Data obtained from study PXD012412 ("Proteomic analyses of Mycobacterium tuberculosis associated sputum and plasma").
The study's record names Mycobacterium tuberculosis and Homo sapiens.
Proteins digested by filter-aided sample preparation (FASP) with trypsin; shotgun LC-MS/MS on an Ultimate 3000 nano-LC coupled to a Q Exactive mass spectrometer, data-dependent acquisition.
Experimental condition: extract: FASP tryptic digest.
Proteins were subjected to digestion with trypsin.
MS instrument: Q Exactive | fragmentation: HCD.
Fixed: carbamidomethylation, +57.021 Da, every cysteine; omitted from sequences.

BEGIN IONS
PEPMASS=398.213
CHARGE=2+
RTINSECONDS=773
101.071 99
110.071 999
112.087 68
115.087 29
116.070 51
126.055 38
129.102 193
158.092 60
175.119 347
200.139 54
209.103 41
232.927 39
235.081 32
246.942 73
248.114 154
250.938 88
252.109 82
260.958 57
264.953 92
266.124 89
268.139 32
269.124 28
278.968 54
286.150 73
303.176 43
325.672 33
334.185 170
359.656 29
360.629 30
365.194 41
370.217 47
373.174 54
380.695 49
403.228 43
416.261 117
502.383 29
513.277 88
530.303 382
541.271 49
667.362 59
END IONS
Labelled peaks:
175.119 y1
303.176 y2
416.261 y3
530.303 y4
667.362 y5
334.185 y5^2
266.124 b3
158.092 y1-NH3
286.150 y2-NH3
513.277 y4-NH3
325.672 y5-NH3^2
248.114 b3-H2O
101.071 a2
209.103 internal-AH
252.109 internal-HN
365.194 internal-HNI
110.071 Imm-H
112.087 Imm-R-NH3
Match: GAHNIQR
Match confidence: confident, 99%
Alternative assignments: -
Theoretical neutral mass: 794.4147 Da | Intensity explained: 71% | Backbone bonds with an ion: 5 of 6 | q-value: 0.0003 | Observed mass: 794.411 Da | Specificity: one end was not made by the enzyme | Order not shown by the fragments: G1-A2